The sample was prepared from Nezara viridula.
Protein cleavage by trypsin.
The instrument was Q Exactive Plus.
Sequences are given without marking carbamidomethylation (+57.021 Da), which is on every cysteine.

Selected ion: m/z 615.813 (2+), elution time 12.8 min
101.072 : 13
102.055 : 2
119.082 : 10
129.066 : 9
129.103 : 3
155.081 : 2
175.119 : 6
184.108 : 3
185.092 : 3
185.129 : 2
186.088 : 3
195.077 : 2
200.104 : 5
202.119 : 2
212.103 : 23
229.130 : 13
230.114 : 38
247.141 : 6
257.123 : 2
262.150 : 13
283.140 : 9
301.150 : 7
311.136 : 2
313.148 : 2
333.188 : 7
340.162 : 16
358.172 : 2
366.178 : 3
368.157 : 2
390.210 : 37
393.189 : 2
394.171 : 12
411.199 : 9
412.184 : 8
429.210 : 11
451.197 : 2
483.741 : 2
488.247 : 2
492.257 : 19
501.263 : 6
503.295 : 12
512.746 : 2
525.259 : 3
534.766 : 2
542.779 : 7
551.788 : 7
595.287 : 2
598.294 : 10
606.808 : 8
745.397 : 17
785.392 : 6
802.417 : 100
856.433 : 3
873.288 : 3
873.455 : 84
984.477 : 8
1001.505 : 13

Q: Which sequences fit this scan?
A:
* GATQAGQNIGASR (99%)

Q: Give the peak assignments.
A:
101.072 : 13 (a2)
102.055 : 2 (unknown)
119.082 : 10 (unknown)
129.066 : 9 (b2)
129.103 : 3 (unknown)
155.081 : 2 (unknown)
175.119 : 6 (y1)
184.108 : 3 (unknown)
185.092 : 3 (unknown)
185.129 : 2 (unknown)
186.088 : 3 (int GQ)
195.077 : 2 (unknown)
200.104 : 5 (int QA)
202.119 : 2 (a3)
212.103 : 23 (b3-H2O)
229.130 : 13 (unknown)
230.114 : 38 (b3)
247.141 : 6 (unknown)
257.123 : 2 (int QAG)
262.150 : 13 (y2)
283.140 : 9 (int ATQ-H2O)
301.150 : 7 (int ATQ)
311.136 : 2 (unknown)
313.148 : 2 (unknown)
333.188 : 7 (y3)
340.162 : 16 (b4-H2O)
358.172 : 2 (b4)
366.178 : 3 (unknown)
368.157 : 2 (unknown)
390.210 : 37 (y4)
393.189 : 2 (unknown)
394.171 : 12 (unknown)
411.199 : 9 (b5-H2O)
412.184 : 8 (b5-NH3)
429.210 : 11 (b5)
451.197 : 2 (unknown)
483.741 : 2 (unknown)
488.247 : 2 (unknown)
492.257 : 19 (y10-H2O(2+))
501.263 : 6 (y10(2+))
503.295 : 12 (y5)
512.746 : 2 (unknown)
525.259 : 3 (unknown)
534.766 : 2 (unknown)
542.779 : 7 (y11-H2O(2+))
551.788 : 7 (y11(2+))
595.287 : 2 (unknown)
598.294 : 10 (unknown)
606.808 : 8 (precursor-H2O(2+))
745.397 : 17 (y7)
785.392 : 6 (y8-NH3)
802.417 : 100 (y8)
856.433 : 3 (y9-NH3)
873.288 : 3 (unknown)
873.455 : 84 (y9)
984.477 : 8 (unknown)
1001.505 : 13 (y10)

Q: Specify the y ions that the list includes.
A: y1, y2, y3, y4, y5, y7, y8, y9, y10 and y11.